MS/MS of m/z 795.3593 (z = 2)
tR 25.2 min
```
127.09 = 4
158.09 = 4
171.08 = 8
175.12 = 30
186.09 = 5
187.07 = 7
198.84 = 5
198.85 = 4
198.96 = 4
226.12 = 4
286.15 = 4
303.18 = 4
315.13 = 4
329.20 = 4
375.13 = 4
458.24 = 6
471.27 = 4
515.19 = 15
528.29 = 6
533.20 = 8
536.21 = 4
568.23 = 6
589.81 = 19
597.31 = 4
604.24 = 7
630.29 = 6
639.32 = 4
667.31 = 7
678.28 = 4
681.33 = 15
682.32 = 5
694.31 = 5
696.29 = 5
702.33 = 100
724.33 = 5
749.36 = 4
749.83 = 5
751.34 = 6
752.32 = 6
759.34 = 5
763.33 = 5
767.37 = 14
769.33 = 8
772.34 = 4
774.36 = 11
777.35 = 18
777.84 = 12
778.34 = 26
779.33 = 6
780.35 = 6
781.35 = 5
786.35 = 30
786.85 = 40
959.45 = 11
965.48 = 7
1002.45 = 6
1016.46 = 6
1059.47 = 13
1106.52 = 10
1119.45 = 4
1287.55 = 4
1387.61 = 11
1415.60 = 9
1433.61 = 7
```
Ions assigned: no ion series assigned
Match: no peptide assigned
Neutral mass: 1588.704 Da

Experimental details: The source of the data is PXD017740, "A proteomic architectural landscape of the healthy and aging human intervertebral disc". Species of origin: Homo sapiens. The protein sample was treated with trypsin for digestion. Tandem mass spectra were obtained on Orbitrap Fusion Lumos by means of HCD fragmentation.